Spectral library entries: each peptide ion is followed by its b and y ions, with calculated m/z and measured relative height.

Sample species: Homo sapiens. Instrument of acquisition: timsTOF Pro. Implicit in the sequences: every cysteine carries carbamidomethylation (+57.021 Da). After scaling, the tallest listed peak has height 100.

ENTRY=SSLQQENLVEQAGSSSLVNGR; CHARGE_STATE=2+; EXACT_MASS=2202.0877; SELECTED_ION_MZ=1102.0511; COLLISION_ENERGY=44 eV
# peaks
544.273  81 "b5"
558.336  70 "y5"
876.453  67 "y9"
947.490  87 "y10"
999.511  63 "b9"
1075.549  100 "y11"
1128.553  52 "b10"
1204.592  74 "y12"
//

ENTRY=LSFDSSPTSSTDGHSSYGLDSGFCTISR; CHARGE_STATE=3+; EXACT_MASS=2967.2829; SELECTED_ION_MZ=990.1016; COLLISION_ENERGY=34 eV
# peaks
463.219  54 "b4"
550.251  42 "b5"
636.313  65 "y5"
637.283  39 "b6"
753.821  80 "b15^2"
783.382  38 "y6"
878.868  67 "b17^2"
907.379  88 "b18^2"
927.435  50 "y8"
1023.945  100 "y19^2"
1042.462  36 "y9"
1064.951  43 "b21^2"
1166.511  23 "y22^2"
1166.996  80 "b23^2"
1212.568  52 "y11"
1384.591  29 "y26^2"
//

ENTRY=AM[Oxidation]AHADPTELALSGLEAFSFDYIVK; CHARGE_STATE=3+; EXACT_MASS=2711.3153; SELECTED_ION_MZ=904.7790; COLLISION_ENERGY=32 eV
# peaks
522.329  43 "y4"
562.756  75 "b11^2"
613.240  29 "b6"
619.298  55 "b12^2"
637.356  26 "y5"
691.324  40 "b14^2"
738.374  40 "y13^2"
747.867  100 "b15^2"
784.424  16 "y6"
847.906  25 "b17^2"
921.441  49 "b18^2"
940.383  22 "b9"
1050.549  12 "y19^2"
1218.604  25 "y10"
1283.612  21 "b24^2"
1324.620  23 "b13"
//

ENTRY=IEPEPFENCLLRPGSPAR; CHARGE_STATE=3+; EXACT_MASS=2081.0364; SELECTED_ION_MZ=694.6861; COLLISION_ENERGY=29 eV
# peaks
243.134  100 "b2"
620.833  47 "y11^2"
685.354  55 "y12^2"
758.888  40 "y13^2"
807.414  88 "y14^2"
842.393  40 "b7"
871.936  70 "y15^2"
920.462  59 "y16^2"
954.470  45 "b17^2"
//

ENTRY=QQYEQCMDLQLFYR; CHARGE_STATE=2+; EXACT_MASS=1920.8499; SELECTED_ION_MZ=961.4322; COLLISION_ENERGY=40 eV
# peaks
485.251  84 "y3"
549.230  46 "b4"
598.335  85 "y4"
677.289  89 "b5"
726.393  56 "y5"
837.320  100 "b6"
839.477  76 "y6"
954.504  41 "y7"
1083.387  59 "b8"
1085.545  48 "y8"
1245.575  74 "y9"
1373.634  25 "y10"
1584.682  42 "b12"
//

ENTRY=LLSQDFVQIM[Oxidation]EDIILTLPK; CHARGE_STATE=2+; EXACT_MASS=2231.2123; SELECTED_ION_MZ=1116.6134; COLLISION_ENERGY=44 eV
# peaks
244.166  91 "y2"
357.250  68 "y3"
442.266  75 "b4"
458.297  85 "y4"
557.293  100 "b5"
571.381  53 "y5"
684.465  83 "y6"
704.361  50 "b6"
797.549  43 "y7"
803.430  40 "b7"
912.576  25 "y8"
931.488  23 "b8"
1041.619  58 "y9"
1044.572  75 "b9"
1301.739  24 "y11"
1320.650  22 "b11"
1429.797  53 "y12"
1435.677  63 "b12"
//

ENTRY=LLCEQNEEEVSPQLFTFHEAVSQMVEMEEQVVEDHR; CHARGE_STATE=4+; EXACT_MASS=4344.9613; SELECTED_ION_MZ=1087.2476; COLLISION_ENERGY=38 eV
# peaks
516.249  99 "b4"
644.307  69 "b5"
754.384  57 "y6"
887.393  100 "b7"
1016.435  36 "b8"
//

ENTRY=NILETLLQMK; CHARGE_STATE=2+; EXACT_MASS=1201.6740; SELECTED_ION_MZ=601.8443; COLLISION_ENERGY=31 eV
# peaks
278.153  93 "y2"
341.218  80 "b3"
406.212  55 "y3"
470.261  43 "b4"
519.296  58 "y4"
571.309  30 "b5"
632.380  35 "y5"
684.393  87 "b6"
733.428  65 "y6"
862.470  100 "y7"
975.554  98 "y8"
1056.576  9 "b9"
1088.638  52 "y9"
//